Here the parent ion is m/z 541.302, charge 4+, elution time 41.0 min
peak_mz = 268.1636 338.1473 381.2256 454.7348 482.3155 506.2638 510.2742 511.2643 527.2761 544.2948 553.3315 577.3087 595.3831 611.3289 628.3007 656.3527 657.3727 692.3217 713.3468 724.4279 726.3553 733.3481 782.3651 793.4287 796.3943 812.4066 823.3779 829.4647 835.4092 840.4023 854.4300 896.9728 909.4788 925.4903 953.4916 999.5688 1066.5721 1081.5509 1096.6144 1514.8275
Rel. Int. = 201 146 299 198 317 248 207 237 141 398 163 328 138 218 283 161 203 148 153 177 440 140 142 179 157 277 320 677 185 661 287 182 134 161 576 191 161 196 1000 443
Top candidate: VNRQNNNLIPGIATLYPHK
Probability correct: 0.99
Molecular formula: C96H156N30O27
Calculated mass: 2161.1756 Da
Explained intensity: 54%
Bonds covered: 10 of 18
Taxon: Chryseobacterium nematophagum
Neutral mass: 2161.179 Da
Order not shown by the fragments: V1-R3, Q4-N6, G11-I12, A13-T14, P17-K19
What each peak is: {"1096.6144": "y(10)", "829.4647": "y(7)", "840.4023": "b(7)", "953.4916": "b(8)", "726.3553": "b(6)", "544.2948": "y(4)", "823.3779": "b(7)-17", "381.2256": "y(3)", "511.2643": "int(LYPH)", "657.3727": "y(5)", "268.1636": "int(IPG)", "999.5688": "y(9)", "896.9728": "y(16)^2", "553.3315": "int(PGIATL)", "925.4903": "a(8)", "1066.5721": "b(9)"}

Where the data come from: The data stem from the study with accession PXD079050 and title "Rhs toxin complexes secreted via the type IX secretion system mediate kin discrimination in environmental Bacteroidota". The biological material was derived from Chryseobacterium nematophagum. Sample details: material: culture supernatant (secreted proteins); genotype: wild type; time: overnight culture; extract: TCA precipitation. The peptides come from proteins digested with trypsin. Run on timsTOF HT.